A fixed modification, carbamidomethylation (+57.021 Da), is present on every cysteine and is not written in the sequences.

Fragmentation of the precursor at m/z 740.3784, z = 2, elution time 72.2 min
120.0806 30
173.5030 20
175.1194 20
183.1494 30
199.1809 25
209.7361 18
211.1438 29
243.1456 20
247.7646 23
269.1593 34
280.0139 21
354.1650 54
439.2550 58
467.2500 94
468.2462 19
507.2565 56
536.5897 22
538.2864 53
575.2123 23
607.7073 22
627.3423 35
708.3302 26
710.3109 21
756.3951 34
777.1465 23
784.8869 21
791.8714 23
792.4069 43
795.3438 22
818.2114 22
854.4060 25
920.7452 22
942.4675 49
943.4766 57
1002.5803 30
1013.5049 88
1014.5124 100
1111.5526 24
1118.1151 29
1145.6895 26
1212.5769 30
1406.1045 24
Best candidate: [Gln->pyro-Glu]-QELIAWEKETHL, probability 0.99
Molecular formula: C68H102N16O21
Mass error: +1.1 ppm
Share of listed intensity explained: 49%
Bonds covered: 6 of 11
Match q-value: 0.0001
Source protein: Sodium- and chloride-dependent betaine transporter (Slc6a12, P31651)
Species: Mus musculus
Neutral mass: 1478.742 Da
Explained peaks:
120.0806 30 unassigned
173.5030 20 unassigned
175.1194 20 unassigned
183.1494 30 unassigned
199.1809 25 unassigned
209.7361 18 unassigned
211.1438 29 unassigned
243.1456 20 unassigned
247.7646 23 unassigned
269.1593 34 y2
280.0139 21 unassigned
354.1650 54 b3
439.2550 58 a4
467.2500 94 b4
468.2462 19 unassigned
507.2565 56 y8++
536.5897 22 unassigned
538.2864 53 b5
575.2123 23 unassigned
607.7073 22 unassigned
627.3423 35 y5
708.3302 26 unassigned
710.3109 21 unassigned
756.3951 34 y6
777.1465 23 unassigned
784.8869 21 unassigned
791.8714 23 unassigned
792.4069 43 unassigned
795.3438 22 unassigned
818.2114 22 unassigned
854.4060 25 unassigned
920.7452 22 unassigned
942.4675 49 y7
943.4766 57 y7 13C
1002.5803 30 unassigned
1013.5049 88 y8
1014.5124 100 y8 13C
1111.5526 24 unassigned
1118.1151 29 unassigned
1145.6895 26 unassigned
1212.5769 30 unassigned
1406.1045 24 unassigned

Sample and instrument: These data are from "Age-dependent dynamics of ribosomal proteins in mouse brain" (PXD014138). Organism of origin: Mus musculus. Recorded for this sample: strain: CD-1 IGS. Cleavage enzyme: trypsin. Source instrument: Orbitrap Fusion.